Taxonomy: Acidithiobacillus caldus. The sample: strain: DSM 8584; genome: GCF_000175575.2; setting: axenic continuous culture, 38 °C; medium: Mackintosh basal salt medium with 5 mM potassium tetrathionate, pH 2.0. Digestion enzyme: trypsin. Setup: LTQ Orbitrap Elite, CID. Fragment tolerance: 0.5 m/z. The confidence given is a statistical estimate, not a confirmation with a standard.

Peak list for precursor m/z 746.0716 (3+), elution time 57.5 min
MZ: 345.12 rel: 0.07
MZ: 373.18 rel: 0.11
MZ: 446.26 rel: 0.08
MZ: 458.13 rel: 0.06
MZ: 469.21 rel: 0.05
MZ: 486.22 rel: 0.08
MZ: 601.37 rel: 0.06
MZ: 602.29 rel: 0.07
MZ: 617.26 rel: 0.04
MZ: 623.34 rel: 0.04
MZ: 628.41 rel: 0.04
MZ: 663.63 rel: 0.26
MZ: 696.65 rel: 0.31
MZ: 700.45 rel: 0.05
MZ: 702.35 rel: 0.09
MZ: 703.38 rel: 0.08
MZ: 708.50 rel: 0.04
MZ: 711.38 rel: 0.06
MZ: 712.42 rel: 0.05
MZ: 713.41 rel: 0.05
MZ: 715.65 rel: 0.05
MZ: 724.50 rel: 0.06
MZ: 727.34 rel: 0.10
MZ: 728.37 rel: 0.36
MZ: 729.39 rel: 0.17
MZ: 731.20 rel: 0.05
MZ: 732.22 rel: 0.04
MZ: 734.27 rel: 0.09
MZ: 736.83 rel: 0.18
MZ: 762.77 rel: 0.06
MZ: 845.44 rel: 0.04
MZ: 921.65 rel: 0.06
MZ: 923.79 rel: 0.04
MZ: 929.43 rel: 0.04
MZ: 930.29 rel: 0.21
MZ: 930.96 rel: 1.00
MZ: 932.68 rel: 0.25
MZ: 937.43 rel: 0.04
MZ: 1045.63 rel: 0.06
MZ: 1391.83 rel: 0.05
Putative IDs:
1) FTKPGGGVTPPIFWQHLPEK (90%)
Mass error: +4.0 ppm | Bonds covered: 7 of 19 | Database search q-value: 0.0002 | Source protein: Phospholipid-binding protein (BAE27_00820, A0A1E7YT17) | Measured neutral mass: 2235.193 Da
Labelled peaks:
mz,ion
373.18,y3
486.22,y4
623.34,y5
937.43,y7
1391.83,y11
696.65,y11²⁺
930.96,y17²⁺
663.63,y18³⁺
845.44,b9
932.68,b17²⁺
921.65,y17-H2O²⁺
628.41,b7-NH3
727.34,b8-NH3
446.26,a4
734.27,y6-NH3 or b14-H2O²⁺